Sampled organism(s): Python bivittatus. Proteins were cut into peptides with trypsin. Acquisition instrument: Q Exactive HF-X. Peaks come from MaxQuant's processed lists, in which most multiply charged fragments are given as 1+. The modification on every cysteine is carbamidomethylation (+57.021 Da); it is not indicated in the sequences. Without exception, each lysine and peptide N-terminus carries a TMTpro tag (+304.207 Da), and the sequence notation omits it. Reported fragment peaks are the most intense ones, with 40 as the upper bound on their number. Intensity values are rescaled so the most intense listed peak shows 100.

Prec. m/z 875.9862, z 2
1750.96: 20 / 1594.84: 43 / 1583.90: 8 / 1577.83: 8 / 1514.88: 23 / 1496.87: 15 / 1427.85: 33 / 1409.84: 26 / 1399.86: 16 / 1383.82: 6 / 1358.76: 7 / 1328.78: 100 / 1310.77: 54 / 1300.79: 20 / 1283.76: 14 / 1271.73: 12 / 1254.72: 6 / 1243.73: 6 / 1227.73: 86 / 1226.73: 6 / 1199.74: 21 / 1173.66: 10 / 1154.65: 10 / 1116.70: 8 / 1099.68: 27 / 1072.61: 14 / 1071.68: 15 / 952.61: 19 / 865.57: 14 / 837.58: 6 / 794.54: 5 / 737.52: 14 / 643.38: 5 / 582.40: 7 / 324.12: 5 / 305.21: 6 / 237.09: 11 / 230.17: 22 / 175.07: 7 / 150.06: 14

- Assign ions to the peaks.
  y(1) +M	150.06
y(2) +S	237.09
y(3) +S	324.12
b(1) +K	737.52
b(2) +G	794.54
b(3) +A	865.57
b(4) +S	952.61
b(5) +F	1099.68
b(6) +Q	1227.73
b(7) +T	1328.78
b(8) +V	1427.85
b(9) +S	1514.88
b(7)-H2O	1310.77
b(8)-H2O	1409.84
b(9)-H2O	1496.87
b(10)-H2O	1583.90
a(3)	837.58
a(5)	1071.68
a(6)	1199.74
a(7)	1300.79
a(8)	1399.86
precursor	1750.96
internal SS	175.07
cleaved tag	305.21

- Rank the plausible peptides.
  KGASFQTVSSM [confident]